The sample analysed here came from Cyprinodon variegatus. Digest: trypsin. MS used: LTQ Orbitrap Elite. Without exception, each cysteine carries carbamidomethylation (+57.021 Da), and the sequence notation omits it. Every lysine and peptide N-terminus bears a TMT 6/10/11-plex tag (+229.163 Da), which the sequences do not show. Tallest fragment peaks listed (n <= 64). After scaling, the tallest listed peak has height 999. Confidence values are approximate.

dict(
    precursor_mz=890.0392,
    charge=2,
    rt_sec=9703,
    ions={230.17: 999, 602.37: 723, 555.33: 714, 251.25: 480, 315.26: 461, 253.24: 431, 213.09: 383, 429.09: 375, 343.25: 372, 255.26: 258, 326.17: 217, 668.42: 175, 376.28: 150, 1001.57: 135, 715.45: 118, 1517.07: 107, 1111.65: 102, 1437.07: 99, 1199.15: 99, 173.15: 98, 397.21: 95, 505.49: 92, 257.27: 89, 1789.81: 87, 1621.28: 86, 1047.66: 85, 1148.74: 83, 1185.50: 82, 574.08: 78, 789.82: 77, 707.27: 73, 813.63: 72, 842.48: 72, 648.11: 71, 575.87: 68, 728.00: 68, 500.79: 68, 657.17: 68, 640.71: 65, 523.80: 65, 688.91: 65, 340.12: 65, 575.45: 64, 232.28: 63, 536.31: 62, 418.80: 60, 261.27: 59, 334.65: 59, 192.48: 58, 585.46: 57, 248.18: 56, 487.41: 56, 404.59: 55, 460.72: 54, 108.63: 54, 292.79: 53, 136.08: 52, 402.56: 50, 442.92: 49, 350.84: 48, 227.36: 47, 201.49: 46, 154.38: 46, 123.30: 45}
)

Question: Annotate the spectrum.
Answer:
  376.28 y_1 +K
  602.37 y_3 +PE
  715.45 y_4 +L
  1111.65 y_8
  343.25 b_1 +L
  555.33 b_3 +PD
  668.42 b_4 +I
  315.26 a_1
  326.17 internal PDI
  397.21 internal PDIA
  230.17 intact tag

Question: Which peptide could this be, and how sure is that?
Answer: LPDIPDIALPEK
Probability correct: 0.99
Close rivals: none in contention